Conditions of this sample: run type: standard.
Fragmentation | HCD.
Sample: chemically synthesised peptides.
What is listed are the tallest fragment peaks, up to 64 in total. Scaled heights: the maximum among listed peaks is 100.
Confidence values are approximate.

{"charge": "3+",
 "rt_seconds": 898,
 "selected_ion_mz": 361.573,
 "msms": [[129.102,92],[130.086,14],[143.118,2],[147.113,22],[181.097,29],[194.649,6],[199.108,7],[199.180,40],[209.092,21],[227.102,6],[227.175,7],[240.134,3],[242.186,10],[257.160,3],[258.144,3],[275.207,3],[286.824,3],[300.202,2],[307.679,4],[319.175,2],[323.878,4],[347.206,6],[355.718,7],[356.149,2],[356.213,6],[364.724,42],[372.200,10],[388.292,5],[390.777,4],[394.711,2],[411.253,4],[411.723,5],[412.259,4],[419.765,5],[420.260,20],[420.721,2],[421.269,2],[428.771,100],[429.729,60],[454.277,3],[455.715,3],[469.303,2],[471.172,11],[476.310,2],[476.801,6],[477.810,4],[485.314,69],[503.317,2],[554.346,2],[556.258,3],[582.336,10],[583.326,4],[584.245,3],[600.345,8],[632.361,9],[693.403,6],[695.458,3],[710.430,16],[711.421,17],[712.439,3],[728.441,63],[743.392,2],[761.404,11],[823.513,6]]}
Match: LLKPRSIQK
Confidence in the match: near certain
Modifications: none | Molecular formula: C49H91N15O12 | Monoisotopic mass: 1081.6972 Da | Intensity explained: 67% | Bonds covered: 5 of 8 | Observed mass: 1081.697 Da
Marked peaks: y1-18 = 129.102 | y1-17 = 130.086 | y1 = 147.113 | a2 = 199.180 | b2 = 227.175 | LK internal = 242.186 | y2-18 = 257.160 | y2-17 = 258.144 | y8^3 = 323.878 | y6-18^2 = 355.718 | y6-17^2 = 356.213 | y6^2 = 364.724 | y7-18^2 = 419.765 | y7-17^2 = 420.260 | y7^2 = 428.771 | PRSI internal = 454.277 | y8-18^2 = 476.310 | y8-17^2 = 476.801 | y8^2 = 485.314 | PRSIQ internal = 582.336 | b6 = 695.458 | y6-18 = 710.430 | y6-17 = 711.421 | y6 = 728.441
Probably mixed in: EPPEEDLKK/3 at m/z 362.19, with b2 = 227.102 | y2 = 275.207 | y3 = 388.292 | y4 = 503.317 | y5 = 632.361 | y6 = 761.404